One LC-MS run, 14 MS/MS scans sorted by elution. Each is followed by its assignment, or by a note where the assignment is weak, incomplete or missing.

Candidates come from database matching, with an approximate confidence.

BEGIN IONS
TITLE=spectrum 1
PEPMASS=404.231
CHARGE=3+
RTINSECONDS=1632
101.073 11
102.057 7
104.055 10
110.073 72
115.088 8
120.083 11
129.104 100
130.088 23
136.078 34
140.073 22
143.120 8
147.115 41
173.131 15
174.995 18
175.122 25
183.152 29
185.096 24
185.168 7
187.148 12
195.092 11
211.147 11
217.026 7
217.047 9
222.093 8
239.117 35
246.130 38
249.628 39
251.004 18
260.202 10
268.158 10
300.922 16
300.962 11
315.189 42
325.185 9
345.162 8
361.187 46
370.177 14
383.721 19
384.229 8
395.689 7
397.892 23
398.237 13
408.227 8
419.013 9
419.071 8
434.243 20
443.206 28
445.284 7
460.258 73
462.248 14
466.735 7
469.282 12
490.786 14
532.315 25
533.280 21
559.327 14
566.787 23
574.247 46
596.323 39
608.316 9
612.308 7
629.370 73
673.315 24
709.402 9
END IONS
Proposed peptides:
- QTLTHPSGQLK with an M+1 precursor (0.99)
Theoretical neutral mass: 1208.6513 Da
Matched intensity: 36%
Bond coverage: 8 of 10
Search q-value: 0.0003
Protein match: Pyruvate, phosphate dikinase (ppdK, A0A2X0QBX0)
Observed mass: 1209.671 Da (M+1 peak)
Matched peaks:
147.12 → y1
260.20 → y2
445.28 → y4
532.32 → y5
629.37 → y6
315.19 → y6 2+
383.72 → y7 2+
434.24 → y8 2+
490.79 → y9 2+
129.10 → y1-H2O
130.09 → y1-NH3
466.74 → b9-H2O 2+
101.07 → a1
397.89 → p-H2O 3+
370.18 → internal PSGQ
110.07 → H immonium

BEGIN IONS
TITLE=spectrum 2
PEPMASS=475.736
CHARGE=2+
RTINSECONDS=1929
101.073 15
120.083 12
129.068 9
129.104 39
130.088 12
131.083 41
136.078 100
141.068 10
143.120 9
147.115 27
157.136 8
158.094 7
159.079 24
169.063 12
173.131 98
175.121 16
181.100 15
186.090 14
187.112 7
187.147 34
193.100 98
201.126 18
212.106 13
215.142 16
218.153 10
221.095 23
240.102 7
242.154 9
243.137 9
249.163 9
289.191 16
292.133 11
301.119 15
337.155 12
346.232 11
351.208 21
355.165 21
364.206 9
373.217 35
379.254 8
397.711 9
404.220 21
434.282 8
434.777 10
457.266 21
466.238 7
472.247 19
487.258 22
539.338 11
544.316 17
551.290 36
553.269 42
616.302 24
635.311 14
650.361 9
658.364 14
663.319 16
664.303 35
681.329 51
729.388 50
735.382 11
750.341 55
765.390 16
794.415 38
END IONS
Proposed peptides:
- TVDYVN(-nh3)EK (0.65)
Observed mass: 949.457 Da
Matched peaks:
147.12 → y1
472.25 → y4
635.31 → y5
750.34 → y6
201.13 → b2
129.10 → y1-H2O
130.09 → y1-NH3
355.17 → y3-H2O
173.13 → a2
136.08 → Y immonium

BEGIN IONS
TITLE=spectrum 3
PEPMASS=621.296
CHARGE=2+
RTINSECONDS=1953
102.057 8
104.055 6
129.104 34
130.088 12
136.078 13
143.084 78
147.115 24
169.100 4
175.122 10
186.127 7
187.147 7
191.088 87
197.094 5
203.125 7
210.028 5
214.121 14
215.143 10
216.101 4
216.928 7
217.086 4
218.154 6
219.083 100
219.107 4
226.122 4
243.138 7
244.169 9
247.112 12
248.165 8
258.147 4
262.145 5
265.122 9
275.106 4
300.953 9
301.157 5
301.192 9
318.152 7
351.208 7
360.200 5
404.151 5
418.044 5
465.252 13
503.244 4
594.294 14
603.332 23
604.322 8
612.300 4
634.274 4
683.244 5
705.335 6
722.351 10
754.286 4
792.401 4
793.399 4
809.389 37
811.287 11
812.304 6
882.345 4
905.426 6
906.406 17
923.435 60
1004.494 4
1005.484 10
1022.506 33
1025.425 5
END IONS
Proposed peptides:
- SMVNSQENGFK with an M+1 precursor (0.99)
Theoretical neutral mass: 1239.5554 Da
Matched intensity: 61%
Bond coverage: 8 of 10
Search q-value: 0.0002
Protein match: Signal transduction histidine-protein kinase ArlS (BTBSAS_20221, A0A1D2KQU3)
Observed mass: 1240.577 Da (M+1 peak)
Matched peaks:
147.12 → y1
351.21 → y3
465.25 → y4
594.29 → y5
722.35 → y6
809.39 → y7
923.44 → y8
1022.51 → y9
219.08 → b2
318.15 → b3
129.10 → y1-H2O
130.09 → y1-NH3
705.34 → y6-NH3
905.43 → y8-H2O
906.41 → y8-NH3
1004.49 → y9-H2O
1005.48 → y9-NH3
503.24 → y9-NH3 2+
191.09 → a2
186.13 → internal VN-CO
214.12 → internal VN
216.10 → internal SQ
301.16 → internal VNS
102.06 → E immonium
104.06 → M immonium

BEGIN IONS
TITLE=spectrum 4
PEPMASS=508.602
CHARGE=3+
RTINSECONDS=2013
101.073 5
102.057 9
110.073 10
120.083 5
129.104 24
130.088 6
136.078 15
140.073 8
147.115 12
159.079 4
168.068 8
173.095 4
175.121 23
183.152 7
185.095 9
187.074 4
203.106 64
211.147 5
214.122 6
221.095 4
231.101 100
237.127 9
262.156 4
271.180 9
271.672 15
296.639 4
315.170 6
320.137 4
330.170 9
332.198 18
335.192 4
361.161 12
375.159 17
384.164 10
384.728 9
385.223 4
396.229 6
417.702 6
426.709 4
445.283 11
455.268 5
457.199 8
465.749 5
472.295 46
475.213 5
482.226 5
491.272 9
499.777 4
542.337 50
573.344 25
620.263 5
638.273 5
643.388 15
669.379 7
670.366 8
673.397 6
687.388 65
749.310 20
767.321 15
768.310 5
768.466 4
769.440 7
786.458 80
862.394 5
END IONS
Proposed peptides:
- EAHHYEITPLGQK with an M+1 precursor (0.99)
Theoretical neutral mass: 1521.7576 Da
Matched intensity: 34%
Bond coverage: 8 of 12
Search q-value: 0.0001
Observed mass: 1522.784 Da (M+1 peak)
Matched peaks:
147.12 → y1
332.20 → y3
445.28 → y4
542.34 → y5
271.67 → y5 2+
643.39 → y6
475.21 → b4
638.27 → b5
767.32 → b6
384.16 → b6 2+
129.10 → y1-H2O
130.09 → y1-NH3
315.17 → y3-NH3
320.14 → b3-H2O
457.20 → b4-H2O
620.26 → b5-H2O
749.31 → b6-H2O
375.16 → b6-H2O 2+
862.39 → b7-H2O
482.23 → b8-H2O 2+
102.06 → a1
173.10 → a2
396.23 → internal PLGQ
101.07 → Q immonium
110.07 → H immonium
136.08 → Y immonium

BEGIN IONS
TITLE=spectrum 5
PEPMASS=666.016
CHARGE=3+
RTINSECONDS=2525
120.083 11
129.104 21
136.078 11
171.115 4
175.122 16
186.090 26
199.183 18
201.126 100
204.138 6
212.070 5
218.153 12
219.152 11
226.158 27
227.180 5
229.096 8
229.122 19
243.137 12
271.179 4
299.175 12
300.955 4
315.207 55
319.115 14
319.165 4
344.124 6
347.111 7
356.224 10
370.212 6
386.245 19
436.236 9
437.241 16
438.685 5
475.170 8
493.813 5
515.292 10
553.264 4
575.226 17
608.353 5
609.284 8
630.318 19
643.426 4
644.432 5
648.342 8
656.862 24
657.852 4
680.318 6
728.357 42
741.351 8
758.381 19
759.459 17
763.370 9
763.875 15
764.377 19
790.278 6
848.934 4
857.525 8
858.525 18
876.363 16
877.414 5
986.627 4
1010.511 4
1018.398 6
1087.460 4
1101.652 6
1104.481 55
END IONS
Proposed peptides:
- ANIAVAPGSGFGSEGKDYVR with an M+1 precursor (0.90)
Theoretical neutral mass: 1993.9858 Da
Matched intensity: 19%
Bond coverage: 7 of 19
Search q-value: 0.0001
Protein match: Aspartate aminotransferase (mtnE, A0A1D2LZ78)
Observed mass: 1995.026 Da (M+1 peak)
Matched peaks:
175.12 → y1
1010.51 → y9
728.36 → y14 2+
763.88 → y15 2+
848.93 → y17 2+
186.09 → b2
299.18 → b3
370.21 → b4
271.18 → a3
120.08 → F immonium
136.08 → Y immonium
764.38 → y15 2+ isotope

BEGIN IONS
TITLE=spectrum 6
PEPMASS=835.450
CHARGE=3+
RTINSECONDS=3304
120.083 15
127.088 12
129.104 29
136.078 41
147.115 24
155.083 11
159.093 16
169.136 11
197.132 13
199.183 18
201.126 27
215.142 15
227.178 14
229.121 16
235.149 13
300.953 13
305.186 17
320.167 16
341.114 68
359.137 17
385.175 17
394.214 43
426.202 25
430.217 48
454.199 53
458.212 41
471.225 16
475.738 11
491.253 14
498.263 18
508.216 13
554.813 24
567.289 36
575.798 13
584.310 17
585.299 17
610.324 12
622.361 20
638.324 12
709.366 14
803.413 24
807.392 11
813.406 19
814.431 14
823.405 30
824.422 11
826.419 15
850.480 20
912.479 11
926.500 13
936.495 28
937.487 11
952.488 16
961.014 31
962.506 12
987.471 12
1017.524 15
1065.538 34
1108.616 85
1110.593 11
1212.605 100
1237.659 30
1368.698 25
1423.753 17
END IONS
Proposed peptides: no confident match
Observed mass: 2503.328 Da

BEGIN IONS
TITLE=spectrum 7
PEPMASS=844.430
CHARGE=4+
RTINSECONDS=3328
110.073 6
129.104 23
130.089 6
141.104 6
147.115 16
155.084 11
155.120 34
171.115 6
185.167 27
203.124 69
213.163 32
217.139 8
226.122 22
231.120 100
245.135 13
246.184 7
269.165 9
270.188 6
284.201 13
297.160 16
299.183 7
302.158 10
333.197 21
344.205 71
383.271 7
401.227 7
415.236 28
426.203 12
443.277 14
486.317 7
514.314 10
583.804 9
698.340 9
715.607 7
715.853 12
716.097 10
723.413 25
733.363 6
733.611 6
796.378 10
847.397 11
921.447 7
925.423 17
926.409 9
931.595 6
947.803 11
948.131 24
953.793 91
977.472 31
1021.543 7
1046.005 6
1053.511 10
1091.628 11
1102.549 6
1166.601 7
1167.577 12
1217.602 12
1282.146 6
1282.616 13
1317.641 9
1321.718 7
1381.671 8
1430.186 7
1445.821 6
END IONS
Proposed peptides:
- VMLVAPGAAETELLQHTTDNDIKEGYNEWK with an M+2 precursor (0.99)
Theoretical neutral mass: 3371.6344 Da
Matched intensity: 70%
Bond coverage: 16 of 29
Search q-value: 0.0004
Observed mass: 3373.691 Da (M+2 peak)
Matched peaks:
147.12 → y1
333.20 → y2
796.38 → y6
925.42 → y7
1053.51 → y8
1166.60 → y9
583.80 → y9 2+
698.34 → y11 2+
1046.01 → y17 2+
1102.55 → y18 2+
1217.60 → y20 2+
1317.64 → y22 2+
1381.67 → y24 2+
921.45 → y24 3+
1430.19 → y25 2+
953.79 → y25 3+
977.47 → y26 3+
231.12 → b2
344.21 → b3
443.28 → b4
514.31 → b5
129.10 → y1-H2O
130.09 → y1-NH3
203.12 → a2
486.32 → a5
155.08 → internal PG
171.12 → internal VA
185.17 → internal LV-CO
213.16 → internal LV
217.14 → internal ML-CO
226.12 → internal APG
245.14 → internal ML
284.20 → internal LVA
297.16 → internal APGA
426.20 → internal PGAAE
110.07 → H immonium

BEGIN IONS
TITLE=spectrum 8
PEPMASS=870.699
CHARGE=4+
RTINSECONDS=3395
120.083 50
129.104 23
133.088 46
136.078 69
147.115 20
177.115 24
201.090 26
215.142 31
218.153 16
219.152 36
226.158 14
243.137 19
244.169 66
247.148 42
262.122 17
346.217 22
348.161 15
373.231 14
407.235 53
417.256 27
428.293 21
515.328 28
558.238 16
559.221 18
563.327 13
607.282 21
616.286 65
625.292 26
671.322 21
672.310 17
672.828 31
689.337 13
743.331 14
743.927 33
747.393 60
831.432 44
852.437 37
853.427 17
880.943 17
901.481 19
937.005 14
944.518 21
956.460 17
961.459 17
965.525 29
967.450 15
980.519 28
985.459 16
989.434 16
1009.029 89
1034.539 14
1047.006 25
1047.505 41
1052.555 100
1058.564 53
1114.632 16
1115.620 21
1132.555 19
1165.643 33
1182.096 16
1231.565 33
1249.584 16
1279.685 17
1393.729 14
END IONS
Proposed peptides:
- ELPKGDDETYTIVGSAEADPFKGLISNDSPIAK with an M+2 precursor (0.99)
Theoretical neutral mass: 3476.7199 Da
Matched intensity: 46%
Bond coverage: 16 of 32
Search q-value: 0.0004
Protein match: Transcription elongation factor GreA (greA, A0A1D2L036)
Observed mass: 3478.767 Da (M+2 peak)
Matched peaks:
147.12 → y1
218.15 → y2
428.29 → y4
515.33 → y5
831.43 → y8
944.52 → y9
1114.63 → y11
743.93 → y14 2+
901.48 → y17 2+
937.01 → y18 2+
980.52 → y19 2+
1009.03 → y20 2+
1058.56 → y21 2+
243.14 → b2
985.46 → b9
1249.58 → b11
625.29 → b11 2+
129.10 → y1-H2O
967.45 → b9-H2O
1231.57 → b11-H2O
616.29 → b11-H2O 2+
672.83 → b12-H2O 2+
215.14 → a2
201.09 → internal AE
226.16 → internal PK
373.23 → internal PFK
120.08 → F immonium
136.08 → Y immonium

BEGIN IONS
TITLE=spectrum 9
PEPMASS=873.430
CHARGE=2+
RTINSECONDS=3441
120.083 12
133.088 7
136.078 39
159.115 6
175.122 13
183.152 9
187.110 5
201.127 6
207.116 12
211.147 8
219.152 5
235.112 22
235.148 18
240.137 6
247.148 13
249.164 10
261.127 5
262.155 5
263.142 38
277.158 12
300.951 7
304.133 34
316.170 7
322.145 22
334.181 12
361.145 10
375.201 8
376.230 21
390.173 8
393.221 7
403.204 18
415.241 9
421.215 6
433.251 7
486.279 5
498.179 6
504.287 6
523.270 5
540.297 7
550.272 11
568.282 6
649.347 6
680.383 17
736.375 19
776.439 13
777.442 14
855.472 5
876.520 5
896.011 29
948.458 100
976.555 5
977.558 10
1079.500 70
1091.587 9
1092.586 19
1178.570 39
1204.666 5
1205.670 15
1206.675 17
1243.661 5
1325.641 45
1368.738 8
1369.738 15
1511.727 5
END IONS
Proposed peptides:
- YASVFVMPDTMSIER (0.99)
Theoretical neutral mass: 1744.8164 Da
Matched intensity: 58%
Bond coverage: 9 of 14
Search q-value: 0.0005
Protein match: Cysteine synthase (cysK, A0A2X0PVX8)
Observed mass: 1744.845 Da
Matched peaks:
175.12 → y1
504.29 → y4
736.38 → y6
948.46 → y8
1079.50 → y9
1178.57 → y10
1325.64 → y11
235.11 → b2
322.15 → b3
421.22 → b4
568.28 → b5
304.13 → b3-H2O
403.20 → b4-H2O
550.27 → b5-H2O
649.35 → b6-H2O
207.12 → a2
393.22 → a4
159.12 → internal SV-CO
187.11 → internal SV
201.13 → internal SI
219.15 → internal VF-CO
247.15 → internal VF
316.17 → internal SVF-H2O
334.18 → internal SVF
433.25 → internal SVFV
120.08 → F immonium
136.08 → Y immonium

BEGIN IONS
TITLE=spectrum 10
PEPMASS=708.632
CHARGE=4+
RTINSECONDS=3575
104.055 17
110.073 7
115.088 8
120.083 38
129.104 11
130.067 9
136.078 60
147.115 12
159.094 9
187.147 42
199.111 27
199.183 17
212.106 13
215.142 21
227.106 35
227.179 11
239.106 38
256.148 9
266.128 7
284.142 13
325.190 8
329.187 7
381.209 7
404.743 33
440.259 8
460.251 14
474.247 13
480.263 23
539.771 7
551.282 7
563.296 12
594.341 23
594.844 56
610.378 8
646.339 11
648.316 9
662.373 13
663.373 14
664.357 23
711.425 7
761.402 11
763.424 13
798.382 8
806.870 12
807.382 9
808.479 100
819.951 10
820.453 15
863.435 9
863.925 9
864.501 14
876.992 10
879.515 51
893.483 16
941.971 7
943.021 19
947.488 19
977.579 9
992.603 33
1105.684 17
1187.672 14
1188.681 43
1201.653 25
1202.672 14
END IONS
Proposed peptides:
- LTHQPSPWMGDFSQLLLAPTAGHVVK with an M+1 precursor (0.85)
- LTHQPSPWMGDFSQ(deam)LLLAPTAGHVVK (0.15)
Either deamidation, or the instrument picked a heavier isotope.
Theoretical neutral mass: 2829.4636 Da
Matched intensity: 54%
Bond coverage: 14 of 25
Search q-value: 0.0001
Observed mass: 2830.499 Da (M+1 peak)
Matched peaks (top candidate):
147.12 → y1
610.38 → y6
711.43 → y7
808.48 → y8
404.74 → y8 2+
879.52 → y9
440.26 → y9 2+
992.60 → y10
1105.68 → y11
876.99 → y17 2+
215.14 → b2
480.26 → b4
664.36 → b6
761.40 → b7
381.21 → b7 2+
947.49 → b8
474.25 → b8 2+
539.77 → b9 2+
806.87 → b14 2+
129.10 → y1-H2O
646.34 → b6-H2O
187.15 → a2
199.11 → internal PT
199.18 → internal LL-CO
227.18 → internal LL
256.15 → internal PW-CO
266.13 → internal HQ
284.14 → internal PW
329.19 → internal SQL
104.06 → M immonium
110.07 → H immonium
120.08 → F immonium
159.09 → W immonium

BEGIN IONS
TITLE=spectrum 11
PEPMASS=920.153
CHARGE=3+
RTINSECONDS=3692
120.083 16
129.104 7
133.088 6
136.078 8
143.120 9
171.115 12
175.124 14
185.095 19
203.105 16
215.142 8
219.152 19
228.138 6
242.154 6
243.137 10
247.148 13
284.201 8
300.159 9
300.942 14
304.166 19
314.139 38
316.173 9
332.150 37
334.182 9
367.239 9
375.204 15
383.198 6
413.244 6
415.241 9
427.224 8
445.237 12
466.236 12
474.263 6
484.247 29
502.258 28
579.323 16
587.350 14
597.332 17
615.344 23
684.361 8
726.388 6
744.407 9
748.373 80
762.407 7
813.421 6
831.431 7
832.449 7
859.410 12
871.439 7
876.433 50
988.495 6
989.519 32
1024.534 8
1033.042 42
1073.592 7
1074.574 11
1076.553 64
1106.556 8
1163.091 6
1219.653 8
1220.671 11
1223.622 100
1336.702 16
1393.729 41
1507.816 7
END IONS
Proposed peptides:
- FVSVLM(ox)PATVYTEQTIEATIKDER with an M+1 precursor (0.90)
Theoretical neutral mass: 2756.3942 Da
Matched intensity: 21%
Bond coverage: 9 of 23
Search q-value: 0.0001
Protein match: DNA topoisomerase 3 (topB, A0A2X0QJF9)
Observed mass: 2757.437 Da (M+1 peak)
Matched peaks:
175.12 → y1
304.17 → y2
832.45 → y7
1074.57 → y9
1033.04 → y18 2+
1106.56 → y19 2+
1163.09 → y20 2+
247.15 → b2
334.18 → b3
744.41 → y6-NH3
579.32 → y10-H2O 2+
1024.53 → y18-NH3 2+
316.17 → b3-H2O
415.24 → b4-H2O
219.15 → a2
120.08 → F immonium
136.08 → Y immonium

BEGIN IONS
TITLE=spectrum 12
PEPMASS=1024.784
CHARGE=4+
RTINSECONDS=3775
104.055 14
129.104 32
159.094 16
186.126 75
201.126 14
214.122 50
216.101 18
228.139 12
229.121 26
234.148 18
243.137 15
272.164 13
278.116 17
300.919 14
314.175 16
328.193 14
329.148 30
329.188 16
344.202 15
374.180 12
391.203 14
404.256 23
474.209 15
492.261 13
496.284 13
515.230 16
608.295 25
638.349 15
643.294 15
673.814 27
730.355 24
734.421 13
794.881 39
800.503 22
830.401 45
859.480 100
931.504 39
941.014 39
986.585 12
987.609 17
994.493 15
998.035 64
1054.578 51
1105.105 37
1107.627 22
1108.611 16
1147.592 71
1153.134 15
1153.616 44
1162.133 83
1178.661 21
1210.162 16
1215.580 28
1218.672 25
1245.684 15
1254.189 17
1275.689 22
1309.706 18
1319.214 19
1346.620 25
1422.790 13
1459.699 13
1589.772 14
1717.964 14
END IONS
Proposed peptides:
- NVDWQDSKLEMIEAINTLNYPVFVKPANMGSSVGISK with an M+1 precursor (0.99)
Theoretical neutral mass: 4094.0493 Da
Matched intensity: 81%
Bond coverage: 20 of 36
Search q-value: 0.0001
Protein match: D-alanine--D-alanine ligase (ddl, A0A1D2KKK7)
Observed mass: 4095.107 Da (M+1 peak)
Matched peaks:
234.15 → y2
404.26 → y4
734.42 → y8
1147.59 → y12
1275.69 → y13
638.35 → y13 2+
1717.96 → y17
859.48 → y17 2+
941.01 → y18 2+
998.04 → y19 2+
1054.58 → y20 2+
1105.11 → y21 2+
1162.13 → y22 2+
1218.67 → y23 2+
1254.19 → y24 2+
214.12 → b2
329.15 → b3
515.23 → b4
643.29 → b5
1215.58 → b10
608.30 → b10 2+
1346.62 → b11
673.81 → b11 2+
1459.70 → b12
730.36 → b12 2+
794.88 → b13 2+
830.40 → b14 2+
994.49 → b17 2+
129.10 → y1-H2O
1153.62 → y22-NH3 2+
1210.16 → y23-NH3 2+
1245.68 → y24-NH3 2+
1309.71 → y25-H2O 2+
186.13 → a2
201.13 → internal IS
216.10 → internal NT
228.14 → internal IN
243.14 → internal LE
278.12 → internal NY
314.18 → internal IEA
329.19 → internal INT
344.20 → internal PVF
374.18 → internal LEM
391.20 → internal LNY
104.06 → M immonium
159.09 → W immonium

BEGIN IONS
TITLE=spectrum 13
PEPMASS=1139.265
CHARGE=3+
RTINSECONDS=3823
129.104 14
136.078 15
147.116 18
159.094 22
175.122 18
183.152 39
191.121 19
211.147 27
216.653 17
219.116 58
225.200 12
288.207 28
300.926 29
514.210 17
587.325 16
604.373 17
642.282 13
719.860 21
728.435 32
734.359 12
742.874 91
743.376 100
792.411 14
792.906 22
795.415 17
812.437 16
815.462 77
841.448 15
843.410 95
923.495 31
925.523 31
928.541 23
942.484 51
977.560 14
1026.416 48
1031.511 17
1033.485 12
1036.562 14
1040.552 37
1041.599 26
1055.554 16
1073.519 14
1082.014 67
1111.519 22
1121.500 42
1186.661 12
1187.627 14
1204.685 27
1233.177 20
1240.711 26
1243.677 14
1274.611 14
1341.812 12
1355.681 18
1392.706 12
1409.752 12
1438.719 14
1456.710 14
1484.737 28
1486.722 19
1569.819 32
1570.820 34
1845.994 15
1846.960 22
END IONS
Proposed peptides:
- AIRDNEIIDWETLPTEGEQYLISPIELEK with an M+1 precursor (0.85)
Theoretical neutral mass: 3413.7242 Da
Matched intensity: 33%
Bond coverage: 12 of 28
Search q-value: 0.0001
Protein match: DNA polymerase III subunit alpha (CNY62_08770, A0A1D2LZ02)
Observed mass: 3414.773 Da (M+1 peak)
Matched peaks:
147.12 → y1
728.44 → y6
815.46 → y7
928.54 → y8
1204.69 → y10
1845.99 → y16
923.50 → y16 2+
812.44 → b7
925.52 → b8
1040.55 → b9
1355.68 → b11
1456.71 → b12
1569.82 → b13
1392.71 → b24 2+
129.10 → y1-H2O
1186.66 → y10-H2O
795.42 → b7-NH3
1438.72 → b12-H2O
719.86 → b12-H2O 2+
1033.49 → b18-NH3 2+
642.28 → internal PTEGEQ
136.08 → Y immonium
159.09 → W immonium
1570.82 → b13 isotope

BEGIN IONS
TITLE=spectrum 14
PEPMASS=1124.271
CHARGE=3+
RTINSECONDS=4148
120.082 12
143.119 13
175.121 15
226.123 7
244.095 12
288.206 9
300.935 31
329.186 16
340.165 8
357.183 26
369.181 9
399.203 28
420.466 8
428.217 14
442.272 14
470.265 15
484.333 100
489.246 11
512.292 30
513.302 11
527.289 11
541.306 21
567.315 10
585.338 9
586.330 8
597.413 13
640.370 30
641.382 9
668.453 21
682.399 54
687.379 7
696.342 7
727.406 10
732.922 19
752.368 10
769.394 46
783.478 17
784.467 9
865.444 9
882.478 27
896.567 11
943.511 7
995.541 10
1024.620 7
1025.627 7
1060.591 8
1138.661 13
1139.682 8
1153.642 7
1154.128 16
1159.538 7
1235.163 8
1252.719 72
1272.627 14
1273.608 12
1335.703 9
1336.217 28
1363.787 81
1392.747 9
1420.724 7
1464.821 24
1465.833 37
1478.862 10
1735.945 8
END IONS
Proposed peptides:
- AGDLIAVSGMEDIFVGETVTPQNQLDALPVLR with an M+2 precursor (0.99)
Theoretical neutral mass: 3367.7334 Da
Matched intensity: 57%
Bond coverage: 19 of 31
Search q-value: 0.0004
Protein match: Large ribosomal subunit assembly factor BipA (typA, A0A1D2L7H3)
Observed mass: 3369.791 Da (M+2 peak)
Matched peaks:
175.12 → y1
288.21 → y2
484.33 → y4
597.41 → y5
668.45 → y6
783.48 → y7
896.57 → y8
1024.62 → y9
1138.66 → y10
1363.79 → y12
682.40 → y12 2+
1464.82 → y13
732.92 → y13 2+
244.10 → b3
357.18 → b4
470.27 → b5
541.31 → b6
640.37 → b7
727.41 → b8
1159.54 → b12
1272.63 → b13
1154.13 → y21-H2O 2+
329.19 → a4
442.27 → a5
226.12 → internal PQ
340.17 → internal PQN
428.22 → internal QLDA
696.34 → internal PQNQLD
120.08 → F immonium
1025.63 → y9 isotope
1465.83 → y13 isotope

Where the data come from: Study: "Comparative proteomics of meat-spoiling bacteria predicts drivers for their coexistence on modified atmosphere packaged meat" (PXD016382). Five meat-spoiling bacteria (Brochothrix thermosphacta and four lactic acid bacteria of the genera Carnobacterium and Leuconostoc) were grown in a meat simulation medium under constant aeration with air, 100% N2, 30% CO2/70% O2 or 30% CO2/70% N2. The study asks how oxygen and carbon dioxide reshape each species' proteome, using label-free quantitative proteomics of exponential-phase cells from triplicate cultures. Recorded for this sample: material: bacterial cells; medium: meat simulation medium; time: exponential growth phase. Proteolytic enzyme: trypsin. Measured on Q Exactive HF-X (HCD).